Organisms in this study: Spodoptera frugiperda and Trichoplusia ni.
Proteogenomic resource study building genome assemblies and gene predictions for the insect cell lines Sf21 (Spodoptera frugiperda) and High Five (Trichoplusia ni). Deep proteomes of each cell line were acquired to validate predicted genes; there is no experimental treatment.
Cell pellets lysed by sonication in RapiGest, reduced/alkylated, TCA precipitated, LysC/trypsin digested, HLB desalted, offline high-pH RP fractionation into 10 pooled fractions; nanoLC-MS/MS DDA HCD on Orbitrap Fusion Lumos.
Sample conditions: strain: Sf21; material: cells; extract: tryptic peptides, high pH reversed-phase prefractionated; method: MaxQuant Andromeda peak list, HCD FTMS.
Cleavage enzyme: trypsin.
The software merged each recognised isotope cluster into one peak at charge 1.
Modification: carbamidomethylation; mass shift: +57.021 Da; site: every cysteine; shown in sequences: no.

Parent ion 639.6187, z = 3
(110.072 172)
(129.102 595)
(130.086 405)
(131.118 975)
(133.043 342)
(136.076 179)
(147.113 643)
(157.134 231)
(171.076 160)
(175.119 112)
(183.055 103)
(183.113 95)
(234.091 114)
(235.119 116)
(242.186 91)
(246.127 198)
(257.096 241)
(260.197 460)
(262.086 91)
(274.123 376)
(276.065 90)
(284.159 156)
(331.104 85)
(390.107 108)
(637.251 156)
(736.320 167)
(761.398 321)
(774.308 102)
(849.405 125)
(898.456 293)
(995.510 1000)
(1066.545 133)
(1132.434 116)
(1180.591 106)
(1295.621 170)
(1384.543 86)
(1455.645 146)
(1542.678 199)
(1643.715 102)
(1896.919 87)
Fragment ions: 147.113 (y1), 260.197 (y2), 761.398 (y7), 898.456 (y8), 995.510 (y9), 1066.545 (y10), 1180.591 (y11), 1295.621 (y12), 1455.645 (y13), 1542.678 (y14), 1643.715 (y15), 274.123 (b2), 129.102 (y1-H2O), 130.086 (y1-NH3), 242.186 (y2-H2O), 246.127 (a2), 234.091 (CT-CO internal), 235.119 (PH internal), 262.086 (CT internal), 276.065 (CD internal), 390.107 (CDN internal), 637.251 (PHGCNA internal), 110.072 (imm. H), 133.043 (imm. C(cam))
Candidate sequences: {"LCTSCDNAPHGCNAVLK": "firm"}
Formula: C76H125N25O27S3; Theoretical neutral mass: 1915.8339 Da; Explained intensity: 68%; Residues whose order the peaks leave open: L1-C2, G11-V15